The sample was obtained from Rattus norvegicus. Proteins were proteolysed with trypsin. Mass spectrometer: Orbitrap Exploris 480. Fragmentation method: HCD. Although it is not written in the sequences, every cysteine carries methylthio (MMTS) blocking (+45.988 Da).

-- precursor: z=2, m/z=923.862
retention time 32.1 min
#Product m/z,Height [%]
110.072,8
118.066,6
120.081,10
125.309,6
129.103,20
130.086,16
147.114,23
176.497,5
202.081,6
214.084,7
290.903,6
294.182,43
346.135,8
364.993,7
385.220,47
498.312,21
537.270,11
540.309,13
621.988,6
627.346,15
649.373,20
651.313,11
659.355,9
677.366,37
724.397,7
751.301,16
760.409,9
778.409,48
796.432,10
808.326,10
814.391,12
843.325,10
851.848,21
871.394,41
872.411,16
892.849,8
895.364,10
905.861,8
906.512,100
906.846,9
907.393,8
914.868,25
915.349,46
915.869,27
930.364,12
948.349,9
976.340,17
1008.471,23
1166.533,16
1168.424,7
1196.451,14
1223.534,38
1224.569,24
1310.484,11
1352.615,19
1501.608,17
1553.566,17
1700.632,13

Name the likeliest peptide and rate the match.
GSSNCEGGTHGYNNEFK (near certain)

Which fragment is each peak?
prec-NH3 2+ 915.349, y2 294.182, y7 871.394, y11 1223.534, prec-H2O 2+ 914.868, y8 1008.471, y1 147.114, y15 2+ 851.848, y1-H2O 129.103, y12 1352.615, b10 976.340, y13 1501.608, b15 1553.566, y10 1166.533, y13 2+ 751.301, y1-NH3 130.086, b16 1700.632, y6 814.391, y5 651.313, y4 537.270, b13 1310.484, y14 2+ 808.326, immonium F 120.081, y16 2+ 895.364, y15-NH3 2+ 843.325, immonium H 110.072, b4 346.135, b3-H2O 214.084

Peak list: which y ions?
y1, y2, y4, y5, y6, y7, y8, y10, y11, y12, y13, y14, y15 and y16.

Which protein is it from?
Ectonucleotide pyrophosphatase/phosphodiesterase family member 3 (Enpp3, P97675), residues 474 to 490.